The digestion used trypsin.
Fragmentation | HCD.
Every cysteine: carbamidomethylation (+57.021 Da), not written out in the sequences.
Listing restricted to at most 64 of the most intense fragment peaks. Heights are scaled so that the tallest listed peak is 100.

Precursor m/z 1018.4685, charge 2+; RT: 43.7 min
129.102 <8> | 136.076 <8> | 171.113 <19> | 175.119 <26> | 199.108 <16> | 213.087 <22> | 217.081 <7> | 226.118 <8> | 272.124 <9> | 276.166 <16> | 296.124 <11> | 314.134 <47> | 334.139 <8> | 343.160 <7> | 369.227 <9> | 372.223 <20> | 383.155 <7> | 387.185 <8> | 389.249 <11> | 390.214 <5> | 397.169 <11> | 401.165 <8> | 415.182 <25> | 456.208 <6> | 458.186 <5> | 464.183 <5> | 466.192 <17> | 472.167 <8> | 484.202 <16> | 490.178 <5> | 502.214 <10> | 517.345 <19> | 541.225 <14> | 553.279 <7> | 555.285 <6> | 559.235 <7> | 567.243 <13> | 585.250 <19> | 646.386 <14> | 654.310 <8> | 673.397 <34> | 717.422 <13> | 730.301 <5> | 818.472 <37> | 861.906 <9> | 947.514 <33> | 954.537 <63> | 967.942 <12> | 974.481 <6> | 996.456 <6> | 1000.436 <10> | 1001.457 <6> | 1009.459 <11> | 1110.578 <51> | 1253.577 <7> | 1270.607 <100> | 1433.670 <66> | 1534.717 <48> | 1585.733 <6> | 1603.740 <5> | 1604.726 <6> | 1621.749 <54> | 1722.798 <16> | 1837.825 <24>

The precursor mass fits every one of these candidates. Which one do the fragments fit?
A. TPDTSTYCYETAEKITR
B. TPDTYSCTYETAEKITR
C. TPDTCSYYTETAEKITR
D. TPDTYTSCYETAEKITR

Option A: TPDTSTYCYETAEKITR.

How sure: 0.99
Peak identities:
136.076  imm Y
171.113  a2
175.119  y1
199.108  b2
213.087  PD internal
217.081  DT internal
276.166  y2
296.124  b3-H2O
314.134  b3
372.223  y3-NH3
387.185  a4
389.249  y3
397.169  b4-H2O
401.165  PDTS internal
415.182  b4
484.202  b5-H2O
502.214  b5
517.345  y4
585.250  b6-H2O
646.386  y5
717.422  y6
818.472  y7
861.906  y14 2+
947.514  y8
967.942  y16 2+
1009.459  precursor-H2O 2+
1110.578  y9
1253.577  y10-NH3
1270.607  y10
1433.670  y11
1534.717  y12
1603.740  y13-H2O
1604.726  y13-NH3
1621.749  y13
1722.798  y14
1837.825  y15